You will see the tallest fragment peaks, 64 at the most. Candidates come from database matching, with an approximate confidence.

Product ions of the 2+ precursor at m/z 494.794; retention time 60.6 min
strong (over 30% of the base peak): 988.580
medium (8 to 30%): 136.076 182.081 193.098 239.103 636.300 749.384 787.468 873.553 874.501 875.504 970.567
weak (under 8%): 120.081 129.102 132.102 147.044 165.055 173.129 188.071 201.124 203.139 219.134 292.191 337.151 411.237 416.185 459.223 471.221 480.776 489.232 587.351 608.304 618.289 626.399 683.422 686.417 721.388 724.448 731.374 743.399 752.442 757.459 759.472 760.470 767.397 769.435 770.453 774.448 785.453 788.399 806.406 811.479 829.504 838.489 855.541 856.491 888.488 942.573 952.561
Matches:
#1 DLRKLGSSL (confidence 0.90)
PTMs: none; Elemental formula: C42H77N13O14; Theoretical neutral mass: 987.5713 Da; Matched intensity: 41%; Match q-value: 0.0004; Protein match: TGF-beta receptor type-2 (TGFBR2, P37173); Residues: 346-354
Peaks accounted for:
988.580: precursor
873.553: y_8
201.124: a_2
760.470: y_7
752.442: b_7-H2O
132.102: y_1
219.134: y_2
770.453: b_7
855.541: y_8-H2O
626.399: b_5
683.422: b_6
Probable second peptide in the scan: KTDGSFIGY [z=2] - y_1 182.081, y_2 239.103, b_5 489.232, b_6 636.300, b_7 749.384, b_8 806.406

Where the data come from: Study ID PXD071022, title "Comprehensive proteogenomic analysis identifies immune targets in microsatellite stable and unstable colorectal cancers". This sample is of Homo sapiens origin. Sample details: material: primary tumor tissue (colon); clinical group: colorectal signet ring cell carcinoma; extract: HLA class I peptides (W6/32 immunoprecipitation). No protease was added before measurement. Recorded on Orbitrap Ascend.